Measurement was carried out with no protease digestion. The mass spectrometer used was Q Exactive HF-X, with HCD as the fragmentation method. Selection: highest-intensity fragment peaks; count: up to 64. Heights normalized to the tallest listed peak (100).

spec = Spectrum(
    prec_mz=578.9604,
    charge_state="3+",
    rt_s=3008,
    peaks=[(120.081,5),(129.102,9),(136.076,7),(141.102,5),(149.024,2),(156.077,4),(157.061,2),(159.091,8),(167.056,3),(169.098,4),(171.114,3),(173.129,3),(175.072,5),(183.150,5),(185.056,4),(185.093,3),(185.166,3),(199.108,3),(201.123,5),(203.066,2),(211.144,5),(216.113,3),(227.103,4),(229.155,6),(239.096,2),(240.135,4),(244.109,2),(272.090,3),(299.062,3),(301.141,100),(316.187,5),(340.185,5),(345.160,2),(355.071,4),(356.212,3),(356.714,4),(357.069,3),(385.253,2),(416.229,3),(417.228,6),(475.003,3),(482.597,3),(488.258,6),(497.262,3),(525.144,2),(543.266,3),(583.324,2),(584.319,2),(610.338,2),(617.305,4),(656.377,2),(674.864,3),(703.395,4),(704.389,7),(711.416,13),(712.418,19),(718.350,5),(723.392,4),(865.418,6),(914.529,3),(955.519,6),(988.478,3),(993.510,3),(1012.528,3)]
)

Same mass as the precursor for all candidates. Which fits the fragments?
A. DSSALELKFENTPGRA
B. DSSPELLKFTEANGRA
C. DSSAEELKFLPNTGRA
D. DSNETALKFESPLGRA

The answer is B. Matched b and y ions: 2 for A, 11 for B, 2 for C and 1 for D.

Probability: 0.99
Peak labels: 417.228 -> y4; 488.258 -> y5; 617.305 -> y6; 718.350 -> y7; 865.418 -> y8; 993.510 -> y9; 497.262 -> y9^2; 610.338 -> y11^2; 674.864 -> y12^2; 723.392 -> y13^2; 482.597 -> y13^3; 203.066 -> b2; 185.056 -> b2-H2O; 272.090 -> b3-H2O; 175.072 -> a2; 120.081 -> F immonium